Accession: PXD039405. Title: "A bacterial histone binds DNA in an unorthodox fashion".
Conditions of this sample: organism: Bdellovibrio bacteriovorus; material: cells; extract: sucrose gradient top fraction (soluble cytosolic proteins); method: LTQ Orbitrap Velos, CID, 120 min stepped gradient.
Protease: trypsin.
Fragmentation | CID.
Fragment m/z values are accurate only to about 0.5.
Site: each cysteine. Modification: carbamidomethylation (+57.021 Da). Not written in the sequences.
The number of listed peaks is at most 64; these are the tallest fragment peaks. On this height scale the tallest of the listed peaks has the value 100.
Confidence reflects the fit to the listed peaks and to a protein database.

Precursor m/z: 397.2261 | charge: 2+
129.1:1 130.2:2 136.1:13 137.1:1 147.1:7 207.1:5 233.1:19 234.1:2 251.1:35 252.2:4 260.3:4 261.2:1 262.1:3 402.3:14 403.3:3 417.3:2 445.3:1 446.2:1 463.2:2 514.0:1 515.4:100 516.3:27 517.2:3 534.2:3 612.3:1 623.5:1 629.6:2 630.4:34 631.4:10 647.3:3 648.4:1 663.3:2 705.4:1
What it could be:
* YDLAAIK [99%]
Calculated mass: 792.4382 Da
Explained intensity: 70%
Bonds covered: 6 of 6
Measured neutral mass: 792.438 Da
Annotation: 130.2 -> y1-17 | 147.1 -> y1 | 251.1 -> a2 | 260.3 -> y2 | 402.3 -> y4 | 403.3 -> y4 13C | 463.2 -> b4 | 515.4 -> y5 | 534.2 -> b5 | 630.4 -> y6 | 631.4 -> y6 13C | 647.3 -> b6 | 648.4 -> b6 13C